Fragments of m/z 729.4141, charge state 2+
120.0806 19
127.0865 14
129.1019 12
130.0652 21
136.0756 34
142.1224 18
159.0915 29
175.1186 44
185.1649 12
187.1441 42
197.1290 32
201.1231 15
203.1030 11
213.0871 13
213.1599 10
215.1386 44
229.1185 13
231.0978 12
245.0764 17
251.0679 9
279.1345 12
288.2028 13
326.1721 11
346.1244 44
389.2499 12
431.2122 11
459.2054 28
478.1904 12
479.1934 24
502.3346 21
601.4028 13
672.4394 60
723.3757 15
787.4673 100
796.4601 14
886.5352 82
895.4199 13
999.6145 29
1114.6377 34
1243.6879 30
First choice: LTEDLVDAVLTIR (99%)
Modifications: none; Elemental formula: C64H112N16O22; Monoisotopic mass: 1456.8137 Da; Precursor mass error: -0.0 ppm; Taxon: Salpingoeca rosetta; Measured neutral mass: 1456.814 Da; Stretches of unproven order: L1-T2
Explained peaks: y1 175.12, y2 288.20, y3 389.25, y4 502.33, y5 601.40, y6 672.44, y7 787.47, y8 886.54, y9 999.61, y10 1114.64, y11 1243.69, b2 215.14, b4 459.21, b2-H2O 197.13, b3-H2O 326.17, a2 187.14, a4 431.21, LV-CO internal 185.16, DL-CO internal 201.12, TE-CO internal 203.10, TE-H2O internal 213.09, LV internal 213.16, DL internal 229.12, TE internal 231.10, ED internal 245.08, TED internal 346.12

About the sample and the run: The study examines the function and protein binding partners of the bacterial sulfonolipid IOR-1A, an inhibitor of rosette formation in the choanoflagellate Salpingoeca rosetta. Synthetic photoaffinity IOR probes were applied to live cells or lysates of S. rosetta and of the bacteria Algoriphagus machipongonensis and Echinicola pacifica. After UV crosslinking, probe-bound proteins were enriched and identified by chemical proteomics. The proteins were cleaved with trypsin.